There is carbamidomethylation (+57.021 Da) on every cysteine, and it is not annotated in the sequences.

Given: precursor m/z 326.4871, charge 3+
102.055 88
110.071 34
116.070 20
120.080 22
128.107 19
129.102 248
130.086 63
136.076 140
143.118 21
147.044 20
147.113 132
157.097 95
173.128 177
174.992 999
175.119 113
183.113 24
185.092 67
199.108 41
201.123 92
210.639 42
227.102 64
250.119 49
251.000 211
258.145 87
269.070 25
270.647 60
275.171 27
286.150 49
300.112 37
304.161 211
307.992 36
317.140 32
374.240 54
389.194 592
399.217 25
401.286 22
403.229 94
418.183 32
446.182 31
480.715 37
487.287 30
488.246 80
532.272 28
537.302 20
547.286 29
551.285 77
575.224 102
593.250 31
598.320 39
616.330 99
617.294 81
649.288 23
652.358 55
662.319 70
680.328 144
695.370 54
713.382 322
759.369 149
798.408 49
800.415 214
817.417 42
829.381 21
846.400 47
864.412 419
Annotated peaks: 175.12 [y_1]; 304.16 [y_2]; 403.23 [y_3]; 532.27 [y_4]; 817.42 [y_6]; 317.14 [b_2]; 446.18 [b_3]; 575.22 [b_4]; 286.15 [y_2-H2O]; 300.11 [b_2-NH3]; 418.18 [a_3]; 102.06 [immonium E]
Leading candidate: CREEVER [very likely, 90%]
Modifications: only the fixed ones; Monoisotopic mass: 976.4396 Da; Error: -0.2 ppm; Bonds covered: 6 of 6; Precursor neutral mass: 976.439 Da; Order not fixed by the main ion series: none

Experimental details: Sample source (organism): Nicotiana benthamiana. Recorded for this sample: material: leaf nuclear fractions and isolated Cajal bodies; extract: fluorescence-activated sorted nuclei and particles, crosslink reversed; method: label-free, Orbitrap Exploris 480, top20 HCD; pooled peak list. Cleavage enzyme: trypsin. These are deconvoluted peaks, so an ion of higher charge, the precursor included, can appear at its 1+ m/z.